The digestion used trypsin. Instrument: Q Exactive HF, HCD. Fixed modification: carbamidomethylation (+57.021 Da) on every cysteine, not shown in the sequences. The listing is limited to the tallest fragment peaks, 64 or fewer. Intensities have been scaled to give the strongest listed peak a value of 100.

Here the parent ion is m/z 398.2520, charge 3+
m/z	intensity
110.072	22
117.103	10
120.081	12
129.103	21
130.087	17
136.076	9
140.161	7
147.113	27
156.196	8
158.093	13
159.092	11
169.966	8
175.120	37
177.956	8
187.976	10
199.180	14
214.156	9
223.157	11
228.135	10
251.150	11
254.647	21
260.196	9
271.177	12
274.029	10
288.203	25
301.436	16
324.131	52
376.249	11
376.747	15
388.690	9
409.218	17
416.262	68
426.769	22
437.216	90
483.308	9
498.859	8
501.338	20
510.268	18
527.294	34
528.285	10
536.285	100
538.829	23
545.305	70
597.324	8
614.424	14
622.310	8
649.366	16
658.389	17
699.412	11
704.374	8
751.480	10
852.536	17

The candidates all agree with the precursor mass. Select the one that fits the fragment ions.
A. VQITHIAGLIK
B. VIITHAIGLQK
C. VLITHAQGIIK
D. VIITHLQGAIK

It is A, VQITHIAGLIK. b and y ions with a match: 10 for A, 1 for B, 2 for C and 2 for D.

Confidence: 0.99
Peaks accounted for:
immonium H 110.072
y1-H2O 129.103
y1-NH3 130.087
y1 147.113
b2 228.135
y2 260.196
y7++ 376.249
y8++ 426.769
y9++ 483.308
y5 501.338
y10-NH3++ 538.829
y6 614.424
y7 751.480
y8 852.536